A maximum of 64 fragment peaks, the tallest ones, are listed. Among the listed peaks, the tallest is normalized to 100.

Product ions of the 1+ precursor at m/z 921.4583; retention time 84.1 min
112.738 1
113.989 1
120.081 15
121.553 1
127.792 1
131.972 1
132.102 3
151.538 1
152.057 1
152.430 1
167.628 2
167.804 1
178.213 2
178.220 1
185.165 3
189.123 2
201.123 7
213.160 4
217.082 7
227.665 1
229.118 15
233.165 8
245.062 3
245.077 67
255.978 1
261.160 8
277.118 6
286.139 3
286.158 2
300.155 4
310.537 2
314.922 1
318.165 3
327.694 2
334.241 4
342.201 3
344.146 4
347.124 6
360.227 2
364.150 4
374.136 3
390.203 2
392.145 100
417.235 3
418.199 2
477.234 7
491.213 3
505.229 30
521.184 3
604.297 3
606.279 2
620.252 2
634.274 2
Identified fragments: 132.102 [y1]; 189.123 [y2]; 318.165 [y3]; 417.235 [y4]; 245.077 [b2]; 392.145 [b3]; 505.229 [b4]; 604.297 [b5]; 300.155 [y3-H2O]; 217.082 [a2]; 364.150 [a3]; 477.234 [a4]; 185.165 [int IV-CO]; 201.123 [int VE-CO]; 213.160 [int IV]; 229.118 [int VE]; 233.165 [int FI-CO]; 261.160 [int FI]; 277.118 [int EF]; 286.139 [int VEG]; 342.201 [int IVE]; 360.227 [int FIV]; 390.203 [int EFI]; 120.081 [immonium F]
Call: DEFIVEGL
Certainty: 99%
Mods: none
Formula: C42H64N8O15
Bond coverage: 6 of 7
Neutral mass: 920.451 Da
Residues the ladder does not order: D1-E2

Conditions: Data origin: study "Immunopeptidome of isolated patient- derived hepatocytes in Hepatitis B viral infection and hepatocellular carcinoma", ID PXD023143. The sample originates from Homo sapiens. Sample conditions: extract: HLA-I bound peptides (immunoprecipitation). No protease was added before measurement. The mass spectrometer used was Orbitrap Fusion Lumos, with HCD as the fragmentation method.